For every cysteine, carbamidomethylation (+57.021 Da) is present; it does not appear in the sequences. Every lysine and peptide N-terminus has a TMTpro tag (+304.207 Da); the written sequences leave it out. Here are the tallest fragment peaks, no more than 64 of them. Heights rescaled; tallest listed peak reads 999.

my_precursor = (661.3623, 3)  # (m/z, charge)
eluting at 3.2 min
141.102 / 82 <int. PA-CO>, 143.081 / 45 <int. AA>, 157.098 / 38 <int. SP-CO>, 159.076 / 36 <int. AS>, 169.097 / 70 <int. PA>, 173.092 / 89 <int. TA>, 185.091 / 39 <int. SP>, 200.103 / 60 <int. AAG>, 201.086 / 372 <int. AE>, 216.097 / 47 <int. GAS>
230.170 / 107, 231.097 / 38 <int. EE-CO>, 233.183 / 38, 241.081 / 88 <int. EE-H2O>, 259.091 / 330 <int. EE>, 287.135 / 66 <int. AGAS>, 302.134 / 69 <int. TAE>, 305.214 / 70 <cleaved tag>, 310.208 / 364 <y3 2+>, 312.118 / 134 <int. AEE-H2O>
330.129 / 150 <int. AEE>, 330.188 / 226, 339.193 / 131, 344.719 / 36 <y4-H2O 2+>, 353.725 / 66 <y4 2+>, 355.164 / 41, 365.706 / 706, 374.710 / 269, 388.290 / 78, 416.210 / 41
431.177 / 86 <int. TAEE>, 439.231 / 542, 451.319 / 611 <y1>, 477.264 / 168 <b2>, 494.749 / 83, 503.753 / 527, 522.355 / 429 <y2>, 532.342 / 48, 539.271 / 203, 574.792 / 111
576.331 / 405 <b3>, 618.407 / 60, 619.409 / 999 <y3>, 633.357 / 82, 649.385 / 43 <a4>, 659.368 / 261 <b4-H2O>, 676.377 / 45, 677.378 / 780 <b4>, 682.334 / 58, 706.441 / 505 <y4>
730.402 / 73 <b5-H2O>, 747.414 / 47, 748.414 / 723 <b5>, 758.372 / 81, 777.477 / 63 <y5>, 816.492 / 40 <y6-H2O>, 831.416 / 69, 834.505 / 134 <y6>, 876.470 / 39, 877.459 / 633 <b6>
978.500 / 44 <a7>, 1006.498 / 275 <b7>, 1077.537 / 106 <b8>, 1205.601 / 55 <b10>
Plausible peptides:
- GDVTAEEAAGASPAK (prob. 0.99)
Formula: C72[13C]14H142N18[15N]4O30; Bonds covered: 13 of 14; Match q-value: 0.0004; Protein's organism: Homo sapiens; Measured neutral mass: 1981.065 Da; Order not fixed by the main ion series: G1-D2

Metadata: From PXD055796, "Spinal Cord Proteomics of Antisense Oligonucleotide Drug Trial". The origin of the sample is Homo sapiens. Conditions of this sample: run type: fraction series; material: spinal cord tissue; extract: high-pH reversed-phase peptide fraction; fraction: 49. Protease: trypsin. For these measurements the instrument was Orbitrap Astral and fragmentation was done by HCD.